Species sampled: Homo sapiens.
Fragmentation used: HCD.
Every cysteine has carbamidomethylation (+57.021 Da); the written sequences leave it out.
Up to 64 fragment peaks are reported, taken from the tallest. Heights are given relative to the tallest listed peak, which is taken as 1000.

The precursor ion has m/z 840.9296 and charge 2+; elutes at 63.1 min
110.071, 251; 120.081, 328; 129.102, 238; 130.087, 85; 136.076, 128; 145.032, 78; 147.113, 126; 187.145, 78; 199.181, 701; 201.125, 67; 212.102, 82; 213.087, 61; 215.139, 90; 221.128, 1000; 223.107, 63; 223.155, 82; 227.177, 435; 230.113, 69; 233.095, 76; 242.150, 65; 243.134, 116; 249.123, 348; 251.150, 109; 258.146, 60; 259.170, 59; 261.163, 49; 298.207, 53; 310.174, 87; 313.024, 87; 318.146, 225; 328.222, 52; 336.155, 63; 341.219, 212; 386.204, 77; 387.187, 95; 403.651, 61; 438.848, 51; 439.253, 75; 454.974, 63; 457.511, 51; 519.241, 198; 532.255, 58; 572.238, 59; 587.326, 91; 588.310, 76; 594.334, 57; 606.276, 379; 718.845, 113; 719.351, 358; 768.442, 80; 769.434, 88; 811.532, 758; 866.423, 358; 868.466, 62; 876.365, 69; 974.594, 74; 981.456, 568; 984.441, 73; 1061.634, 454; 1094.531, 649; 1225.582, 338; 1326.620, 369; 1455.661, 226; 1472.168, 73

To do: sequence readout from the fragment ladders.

The precursor's neutral mass is 1679.845 Da, given m/z 840.9296 and charge 2+.

y ions, from the C-terminus, starting at water plus a proton (19.018):
y1 147.113: +128.095 = K
y? 519.241: +372.128 = a gap, left open
y? 606.276: +87.035 = S
y? 719.351: +113.075 = L/I
y? 866.423: +147.072 = F
y? 981.456: +115.033 = D
y? 1094.531: +113.075 = L/I
y? 1225.582: +131.051 = M
y? 1326.620: +101.038 = T
Remaining mass between the last y ion and MH+: 354.23 = a gap, left open

From the N-terminus, the b series, with one proton (1.007) as its origin:
b2 227.177: +226.170 = a gap consistent with L/I + L/I
b? 587.326: +360.149 = a gap, left open

Between the cleavages of b 227.177 and y 1326.620, by the precursor mass: 128.06 = Q

Partial sequence: {226.170}QTMLDFLS{372.128}K. L is written for L/I.

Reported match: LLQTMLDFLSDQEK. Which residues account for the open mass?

226.170 = LL (calculated 226.168)
372.128 = DQE (calculated 372.128)
Peptide mass: 1679.844 Da (calculated).

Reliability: 0.99
Matched peaks: F immonium (120.081), y1-H2O (129.102), y1-NH3 (130.087), y1 (147.113), a2 (199.181), internal LS (201.125), internal QT-H2O (212.102), b2 (227.177), internal QT (230.113), internal TM (233.095), internal LQ (242.150), y2-H2O (258.146), y3-H2O (386.204), y3-NH3 (387.187), b4-NH3 (439.253), y4 (519.241), b5 (587.326), y5 (606.276), y12-H2O 2+ (718.845), y6 (719.351), y7 (866.423), y8 (981.456), y9 (1094.531), y10 (1225.582), y11 (1326.620)